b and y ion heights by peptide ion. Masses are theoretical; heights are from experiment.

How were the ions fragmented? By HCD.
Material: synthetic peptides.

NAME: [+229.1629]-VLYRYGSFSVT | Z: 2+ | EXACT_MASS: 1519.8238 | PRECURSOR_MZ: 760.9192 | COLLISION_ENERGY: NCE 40
M/Z,Relative,ion
120.066,19,y1
219.134,15,y2
329.239,100,b1
442.323,69,b2
462.779,2,b5^2
491.290,8,b6^2
534.806,12,b7^2
605.386,31,b3
608.340,14,b8^2
651.856,36,b9^2
701.390,6,b10^2
916.452,4,y8
981.572,1,b6
1068.604,3,b7
1079.516,7,y9
1192.600,16,y10
1215.672,6,b8
1302.704,12,b9

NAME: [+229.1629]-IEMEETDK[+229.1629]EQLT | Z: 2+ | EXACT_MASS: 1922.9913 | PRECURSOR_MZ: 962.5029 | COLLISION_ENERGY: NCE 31
M/Z,Relative,ion
343.254,27,b1
472.297,31,b2
603.337,8,b3
717.881,16,b8^2
732.380,14,b4
782.402,39,b9^2
846.432,100,b10^2
847.509,38,y5
861.423,14,b5
902.974,76,b11^2
1063.583,9,y7
1077.497,36,b7
1192.626,9,y8
1321.668,6,y9
1452.709,9,y10
1581.752,12,y11

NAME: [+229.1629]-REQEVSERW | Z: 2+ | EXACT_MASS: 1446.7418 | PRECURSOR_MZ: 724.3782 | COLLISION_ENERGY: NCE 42
M/Z,Relative,ion
205.097,20,y1
361.198,51,y2
386.271,44,b1
386.711,46,b4^2
436.245,15,b5^2
479.761,16,b6^2
515.314,21,b2
544.283,53,b7^2
622.333,37,b8^2
643.372,15,b3
676.341,29,y5
772.415,60,b4
805.384,16,y6
871.484,15,b5
933.442,26,y7
958.516,18,b6
1062.485,53,y8
1087.558,100,b7

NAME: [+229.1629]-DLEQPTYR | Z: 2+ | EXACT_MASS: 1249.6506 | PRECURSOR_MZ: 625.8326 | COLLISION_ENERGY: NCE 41
M/Z,Relative,ion
175.119,63,y1
338.182,13,y2
345.197,61,b1
439.230,2,y3
458.281,42,b2
536.283,32,y4
587.324,100,b3
664.341,36,y5
715.382,90,b4
793.384,12,y6
812.435,6,b5
906.468,60,y7
913.483,12,b6

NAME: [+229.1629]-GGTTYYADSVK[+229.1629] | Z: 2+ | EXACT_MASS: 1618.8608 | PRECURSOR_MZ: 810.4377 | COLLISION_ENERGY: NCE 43
M/Z,Relative,ion
287.192,26,b1
344.213,27,b2
376.276,100,y1
445.261,43,b3
475.344,20,y2
546.308,66,b4
562.376,75,y3
677.403,14,y4
709.372,52,b5
748.440,15,y5
872.435,25,b6
911.504,11,y6
943.472,10,b7
1058.499,36,b8
1074.567,4,y7
1145.531,11,b9
1175.615,2,y8
1244.600,2,b10
1333.684,1,y10

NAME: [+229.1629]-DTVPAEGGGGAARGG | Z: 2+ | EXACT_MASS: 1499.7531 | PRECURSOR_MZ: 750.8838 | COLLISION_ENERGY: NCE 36
M/Z,Relative,ion
289.162,3,y3
345.197,53,b1
360.199,3,y4
431.236,2,y5
446.245,89,b2
488.258,3,y6
528.265,2,y13^2
545.313,98,b3
602.300,3,y8
642.366,3,b4
659.322,40,y9
684.857,15,b13^2
713.403,10,b5
788.365,7,y10
842.446,14,b6
859.402,6,y11
899.467,3,b7
956.454,100,y12
1013.510,2,b9
1055.523,11,y13
1070.532,4,b10
1141.569,3,b11
1156.571,24,y14
1212.606,2,b12

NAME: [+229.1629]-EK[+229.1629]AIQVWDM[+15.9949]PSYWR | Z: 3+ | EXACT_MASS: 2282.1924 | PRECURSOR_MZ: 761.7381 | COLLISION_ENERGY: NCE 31
M/Z,Relative,ion
175.119,12,y1
358.739,4,b2^2
359.213,6,b1
361.198,2,y2
394.258,19,b3^2
450.800,50,b4^2
514.829,90,b5^2
564.363,67,b6^2
657.403,17,b7^2
708.346,25,y5
714.916,100,b8^2
787.508,4,b3
788.434,17,b9^2
855.382,21,y6
880.476,4,b11^2
900.592,6,b4
970.409,12,y7
1028.651,8,b5
1055.048,2,b13^2
1127.719,6,b6
1156.488,12,y8
1255.556,6,y9
1383.615,6,y10
1428.825,2,b8